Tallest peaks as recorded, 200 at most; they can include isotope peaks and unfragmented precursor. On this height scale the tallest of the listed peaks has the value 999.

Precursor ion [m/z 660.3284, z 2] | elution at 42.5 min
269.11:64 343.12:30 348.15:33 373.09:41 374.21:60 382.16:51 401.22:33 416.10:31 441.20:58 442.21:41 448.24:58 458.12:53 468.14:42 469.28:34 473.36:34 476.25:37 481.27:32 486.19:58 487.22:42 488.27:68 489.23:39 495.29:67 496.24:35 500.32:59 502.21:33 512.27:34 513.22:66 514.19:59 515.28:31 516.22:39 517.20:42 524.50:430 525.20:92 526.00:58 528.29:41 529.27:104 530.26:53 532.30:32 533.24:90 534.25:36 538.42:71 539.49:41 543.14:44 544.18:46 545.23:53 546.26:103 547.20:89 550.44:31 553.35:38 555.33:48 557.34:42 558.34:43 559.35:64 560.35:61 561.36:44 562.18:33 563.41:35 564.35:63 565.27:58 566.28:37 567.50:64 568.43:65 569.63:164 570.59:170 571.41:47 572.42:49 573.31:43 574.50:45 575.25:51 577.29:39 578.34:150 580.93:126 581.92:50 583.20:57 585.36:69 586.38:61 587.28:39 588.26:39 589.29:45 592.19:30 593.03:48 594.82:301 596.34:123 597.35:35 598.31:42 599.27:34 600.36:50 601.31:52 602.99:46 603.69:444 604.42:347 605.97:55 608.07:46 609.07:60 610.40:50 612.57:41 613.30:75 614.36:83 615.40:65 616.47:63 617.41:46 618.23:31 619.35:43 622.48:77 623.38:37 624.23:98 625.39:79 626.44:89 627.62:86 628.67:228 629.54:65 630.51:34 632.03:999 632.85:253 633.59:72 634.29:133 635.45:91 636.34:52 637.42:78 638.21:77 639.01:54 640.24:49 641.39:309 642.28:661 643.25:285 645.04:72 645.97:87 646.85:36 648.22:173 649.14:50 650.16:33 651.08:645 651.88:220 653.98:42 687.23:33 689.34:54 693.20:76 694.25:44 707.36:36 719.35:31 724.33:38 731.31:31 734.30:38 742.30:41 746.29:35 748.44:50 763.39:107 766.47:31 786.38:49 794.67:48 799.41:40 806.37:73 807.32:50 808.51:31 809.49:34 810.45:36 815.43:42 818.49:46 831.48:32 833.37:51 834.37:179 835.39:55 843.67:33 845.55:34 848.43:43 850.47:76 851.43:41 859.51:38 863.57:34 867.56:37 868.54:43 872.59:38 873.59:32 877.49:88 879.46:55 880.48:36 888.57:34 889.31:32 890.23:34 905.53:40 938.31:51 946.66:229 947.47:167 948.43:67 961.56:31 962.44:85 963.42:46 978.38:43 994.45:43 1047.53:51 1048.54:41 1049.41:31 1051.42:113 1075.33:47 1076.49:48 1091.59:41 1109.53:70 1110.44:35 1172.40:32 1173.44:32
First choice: LPDDGDEPVLHL
ID confidence: 99%
Competing matches: n/a
Elemental formula: C58H90N14O21
Calculated monoisotopic mass: 1318.6405 Da
Bond coverage: 8 of 11
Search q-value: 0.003
Cleavage: one end was not made by the enzyme
Stretches of unproven order: G5-D6, H11-L12
Matched peaks: 269.11 is y2; 382.16 is y3; 441.20 is b4; 481.27 is y4; 578.34 is y5; 594.82 is b11(2+) or y11-H2O(2+); 603.69 is y11(2+); 613.30 is b6; 651.08 is p-H2O(2+); 742.30 is b7; 879.46 is y8; 880.48 is y8+i; 1051.42 is b10; 1109.53 is y10; 1110.44 is y10+i

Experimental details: The sample: run type: standard; material: synthetic tryptic peptide pool. MS/MS on Orbitrap Fusion ETD, fragmentation by CID. The fragment scans are low resolution (about ±0.5 m/z). Sample: chemically synthesised peptides.